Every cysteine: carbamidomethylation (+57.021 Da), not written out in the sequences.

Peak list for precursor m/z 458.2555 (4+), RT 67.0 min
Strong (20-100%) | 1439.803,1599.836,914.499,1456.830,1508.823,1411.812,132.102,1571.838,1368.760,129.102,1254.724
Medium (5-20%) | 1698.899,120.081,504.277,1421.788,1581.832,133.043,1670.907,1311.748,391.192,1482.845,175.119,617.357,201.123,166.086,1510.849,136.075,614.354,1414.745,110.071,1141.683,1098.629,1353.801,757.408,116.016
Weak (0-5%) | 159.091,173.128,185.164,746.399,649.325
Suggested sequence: SRRAEEKIKGVGGACVL
Certainty: fairly confident
Modifications: only the fixed ones
Share of listed intensity explained: 57%
Organism: Mus musculus
Neutral mass: 1828.993 Da
Stretches of unproven order: S1-K9, G10-V11
Annotated peaks: 132.10 y1, 133.04 immonium C(cam), 1098.63 b9, 1254.72 b11, 1311.75 b12, 1368.76 b13, 1411.81 a14, 1421.79 b14-H2O, 1439.80 b14, 1571.84 a15, 1581.83 b15-H2O, 1599.84 b15, 1670.91 a16, 1698.90 b16

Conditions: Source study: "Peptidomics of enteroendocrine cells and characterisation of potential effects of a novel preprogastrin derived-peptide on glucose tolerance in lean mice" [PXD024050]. In terms of species, the sample is from Mus musculus. Was there a digestion step? No, the peptides were measured without protease treatment. The mass spectrometer used for acquisition was Q Exactive.